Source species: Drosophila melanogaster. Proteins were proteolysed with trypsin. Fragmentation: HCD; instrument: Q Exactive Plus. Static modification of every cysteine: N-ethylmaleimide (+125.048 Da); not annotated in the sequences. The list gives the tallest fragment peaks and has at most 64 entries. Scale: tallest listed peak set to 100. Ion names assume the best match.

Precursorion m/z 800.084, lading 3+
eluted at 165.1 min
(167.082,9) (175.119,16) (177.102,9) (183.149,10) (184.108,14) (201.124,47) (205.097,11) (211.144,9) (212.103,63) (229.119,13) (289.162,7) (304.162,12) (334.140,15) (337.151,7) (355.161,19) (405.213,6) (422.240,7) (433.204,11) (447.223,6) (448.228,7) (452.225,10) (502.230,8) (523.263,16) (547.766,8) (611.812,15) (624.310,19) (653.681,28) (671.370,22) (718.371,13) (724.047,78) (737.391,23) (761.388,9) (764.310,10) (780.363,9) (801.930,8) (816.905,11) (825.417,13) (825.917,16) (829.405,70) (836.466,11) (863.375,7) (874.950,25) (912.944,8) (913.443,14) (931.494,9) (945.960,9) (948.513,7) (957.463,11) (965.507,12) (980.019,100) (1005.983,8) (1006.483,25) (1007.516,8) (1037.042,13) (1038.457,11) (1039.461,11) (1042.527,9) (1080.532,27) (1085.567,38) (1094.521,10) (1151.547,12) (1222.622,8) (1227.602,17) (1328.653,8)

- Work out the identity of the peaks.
  y1	175.119
y2	304.162
y3	433.204
y7	829.405
y8	957.463
y9	1094.521
y9^2+	547.766
y10	1222.622
y10^2+	611.812
y13^2+	761.388
y14^2+	825.417
y15^2+	874.950
y16^2+	931.494
y17^2+	980.019
y18^2+	1037.042
y19^2+	1085.567
y19^3+	724.047
b2	229.119
y14-NH3^2+	816.905
a2	201.124
int LPNP	422.240
int ADKH	452.225
y14^2+ M+1	825.917

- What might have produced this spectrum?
  #1 DLPNPLVQLADKHQPALDEER - 99%